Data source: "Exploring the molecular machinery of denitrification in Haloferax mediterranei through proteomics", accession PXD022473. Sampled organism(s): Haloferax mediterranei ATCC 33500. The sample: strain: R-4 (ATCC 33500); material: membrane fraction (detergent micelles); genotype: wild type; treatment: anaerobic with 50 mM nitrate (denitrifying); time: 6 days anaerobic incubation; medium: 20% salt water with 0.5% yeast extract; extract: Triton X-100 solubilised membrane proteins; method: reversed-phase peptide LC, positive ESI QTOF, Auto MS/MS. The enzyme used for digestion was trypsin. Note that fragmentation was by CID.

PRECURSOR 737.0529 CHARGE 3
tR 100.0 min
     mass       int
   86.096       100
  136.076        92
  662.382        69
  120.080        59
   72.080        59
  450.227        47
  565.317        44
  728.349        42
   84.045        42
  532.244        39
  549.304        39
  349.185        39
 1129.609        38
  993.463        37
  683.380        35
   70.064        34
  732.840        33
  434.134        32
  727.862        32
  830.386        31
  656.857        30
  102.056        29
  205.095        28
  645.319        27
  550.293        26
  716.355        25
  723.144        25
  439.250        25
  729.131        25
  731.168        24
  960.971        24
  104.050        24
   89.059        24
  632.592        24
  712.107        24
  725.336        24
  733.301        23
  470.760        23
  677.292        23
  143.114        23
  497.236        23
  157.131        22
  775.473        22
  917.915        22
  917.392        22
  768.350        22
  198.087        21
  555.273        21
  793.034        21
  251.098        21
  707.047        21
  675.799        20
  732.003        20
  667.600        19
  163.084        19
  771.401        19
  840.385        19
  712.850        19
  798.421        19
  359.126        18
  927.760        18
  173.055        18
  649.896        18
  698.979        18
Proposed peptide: (+26)-TAADFLANYSPEQILVTSSR
Probability: 65%
Assignments:
70.064	immonium P
72.080	immonium V
84.045	immonium E-H2O
86.096	immonium L/I
120.080	immonium F
136.076	immonium Y
349.185	y3
450.227	y4
532.244	b5
549.304	y5
565.317	y10^2
645.319	b6
662.382	y6
716.355	b7
775.473	y7
993.463	b9
1129.609	y10